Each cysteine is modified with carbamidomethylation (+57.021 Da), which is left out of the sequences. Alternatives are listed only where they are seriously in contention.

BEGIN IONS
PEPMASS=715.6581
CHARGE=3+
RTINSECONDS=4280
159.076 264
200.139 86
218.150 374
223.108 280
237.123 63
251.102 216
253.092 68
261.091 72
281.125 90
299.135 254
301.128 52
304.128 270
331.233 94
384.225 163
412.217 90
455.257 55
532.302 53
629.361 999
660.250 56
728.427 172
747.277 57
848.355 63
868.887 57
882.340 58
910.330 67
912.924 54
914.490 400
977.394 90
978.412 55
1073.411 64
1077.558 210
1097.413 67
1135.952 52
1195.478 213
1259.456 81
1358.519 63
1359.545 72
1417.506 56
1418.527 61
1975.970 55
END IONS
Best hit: GTYSMEFDHYGEVPSNIAK [0.99]
Modified residues: none
Calculated monoisotopic mass: 2143.9521 Da
Backbone bonds with an ion: 9 of 18
From protein: Elongation factor G (fusA, P56002)
Location: 666-684
Species: Helicobacter pylori
Measured neutral mass: 2143.952 Da
Order not fixed by the main ion series: G1-T2, Y3-S4, M5-H9, G11-E12, S15-N16, A18-K19
Assignments:
159.076,b(2)
200.139,y(2)-H2O
218.150,y(2)
223.108,internal YS-CO
251.102,internal YS
253.092,internal DH
261.091,internal ME
281.125,internal PSN-H2O
299.135,internal PSN
301.128,internal HY
304.128,b(3)-H2O
331.233,y(3)
412.217,internal PSNI
532.302,y(5)
629.361,y(6)
728.427,y(7)
868.887,y(15)++
914.490,y(9)
1077.558,y(10)

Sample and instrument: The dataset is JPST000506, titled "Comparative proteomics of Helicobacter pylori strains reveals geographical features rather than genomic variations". Experimental condition: organism: Helicobacter pylori. Enzyme: trypsin.